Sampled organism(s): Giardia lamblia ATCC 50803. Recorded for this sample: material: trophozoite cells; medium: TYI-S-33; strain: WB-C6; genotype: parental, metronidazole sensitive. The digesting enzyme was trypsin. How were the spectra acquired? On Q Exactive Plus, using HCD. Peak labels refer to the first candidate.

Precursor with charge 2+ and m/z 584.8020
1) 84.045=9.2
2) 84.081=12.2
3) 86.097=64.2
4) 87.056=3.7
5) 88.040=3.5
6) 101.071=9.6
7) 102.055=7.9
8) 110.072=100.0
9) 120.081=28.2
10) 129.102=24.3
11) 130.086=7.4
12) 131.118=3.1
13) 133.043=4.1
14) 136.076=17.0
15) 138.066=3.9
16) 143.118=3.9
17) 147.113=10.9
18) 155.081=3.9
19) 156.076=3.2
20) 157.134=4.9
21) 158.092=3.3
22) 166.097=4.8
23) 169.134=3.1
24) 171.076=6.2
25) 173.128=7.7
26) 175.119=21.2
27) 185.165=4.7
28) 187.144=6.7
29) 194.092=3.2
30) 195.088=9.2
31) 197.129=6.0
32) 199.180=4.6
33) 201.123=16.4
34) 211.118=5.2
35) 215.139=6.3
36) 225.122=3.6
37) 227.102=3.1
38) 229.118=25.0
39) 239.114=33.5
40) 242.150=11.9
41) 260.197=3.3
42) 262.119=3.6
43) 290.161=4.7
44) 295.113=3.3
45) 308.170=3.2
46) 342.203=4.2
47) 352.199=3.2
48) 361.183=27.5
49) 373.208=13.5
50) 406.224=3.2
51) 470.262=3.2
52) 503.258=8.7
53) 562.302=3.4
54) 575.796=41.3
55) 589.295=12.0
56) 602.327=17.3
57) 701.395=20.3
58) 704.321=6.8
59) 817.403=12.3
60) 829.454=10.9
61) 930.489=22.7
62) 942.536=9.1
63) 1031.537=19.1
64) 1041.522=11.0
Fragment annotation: 175.119 = y(1); 361.183 = y(3); 589.295 = y(5); 704.321 = y(6); 817.403 = y(7); 930.489 = y(8); 1031.537 = y(9); 239.114 = b(2); 352.199 = b(3); 158.092 = y(1)-NH3; 562.302 = b(5)-H2O; 211.118 = a(2); 575.796 = p-H2O^2+; 187.144 = TI-CO internal; 197.129 = TI-H2O internal; 201.123 = LD-CO internal; 215.139 = TI internal; 229.118 = LD internal; 342.203 = ILD internal; 84.045 = immonium E-H2O; 86.097 = immonium L/I; 88.040 = immonium D; 102.055 = immonium E; 110.072 = immonium H
Putative IDs:
  HTILDIDGER - 99%
Modified residues: none
Chemical formula: C49H81N15O18
Monoisotopic mass: 1167.5884 Da
Precursor mass error: +0.9 ppm
Share of listed intensity explained: 59%
Protein match: Ubiquitin-like 1-activating enzyme E1A (GL50803_0010661, A8BBP6)
Position in protein: 162-171
Order not shown by the fragments: I6-D7, G8-E9